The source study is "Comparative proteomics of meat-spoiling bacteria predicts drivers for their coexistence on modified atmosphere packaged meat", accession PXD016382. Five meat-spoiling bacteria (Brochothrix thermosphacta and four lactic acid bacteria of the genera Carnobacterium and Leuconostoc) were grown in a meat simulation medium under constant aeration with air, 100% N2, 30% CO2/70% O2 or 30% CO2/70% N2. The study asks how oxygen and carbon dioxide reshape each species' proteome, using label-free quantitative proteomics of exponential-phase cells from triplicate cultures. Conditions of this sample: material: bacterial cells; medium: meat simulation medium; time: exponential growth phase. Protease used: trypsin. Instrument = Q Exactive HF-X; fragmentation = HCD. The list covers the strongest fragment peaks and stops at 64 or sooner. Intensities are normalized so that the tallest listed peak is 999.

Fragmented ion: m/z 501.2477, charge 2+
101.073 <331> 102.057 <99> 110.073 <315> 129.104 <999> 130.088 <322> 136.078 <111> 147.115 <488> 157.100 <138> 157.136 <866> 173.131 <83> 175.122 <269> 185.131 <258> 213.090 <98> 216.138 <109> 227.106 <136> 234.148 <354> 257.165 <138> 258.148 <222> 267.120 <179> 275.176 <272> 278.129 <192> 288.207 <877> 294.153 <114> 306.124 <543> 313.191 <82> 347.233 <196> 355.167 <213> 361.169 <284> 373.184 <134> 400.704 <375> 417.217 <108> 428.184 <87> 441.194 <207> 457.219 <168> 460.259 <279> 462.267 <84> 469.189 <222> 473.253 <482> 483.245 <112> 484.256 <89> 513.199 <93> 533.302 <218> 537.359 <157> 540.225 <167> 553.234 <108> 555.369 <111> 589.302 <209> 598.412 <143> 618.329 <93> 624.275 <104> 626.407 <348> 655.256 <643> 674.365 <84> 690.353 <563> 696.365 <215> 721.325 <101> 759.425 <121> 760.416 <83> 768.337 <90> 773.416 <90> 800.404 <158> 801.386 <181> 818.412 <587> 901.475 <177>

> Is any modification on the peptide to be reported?
Yes, namely cyclisation to pyroglutamate on the N-terminus.

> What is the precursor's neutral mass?
Taking the proton mass 1.00728 off the m/z and then multiplying by 2 gives 1000.481 Da.

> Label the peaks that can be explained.
ion	m/z
imm Q	101.07
imm H	110.07
y1-H2O	129.10
y1-NH3	130.09
imm Y	136.08
y1	147.12
y2-H2O	216.14
y2	234.15
y5-H2O 2+	258.15
a3	278.13
b3	306.12
y3	347.23
y7 2+	417.22
a4	441.19
y4	462.27
b4	469.19
y5	533.30
b5	540.23
b6	655.26
y6	696.37
b7	768.34

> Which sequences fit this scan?
  (pyro)-QGHYADISK: very high, 99%
Looks chimeric with: AIQTEGDIR, 2+, precursor 501.77. Ions: y1 175.12, b2 185.13, y2 288.21, b3 313.19, y4 460.26, y5 589.30, y6 690.35, y7 818.41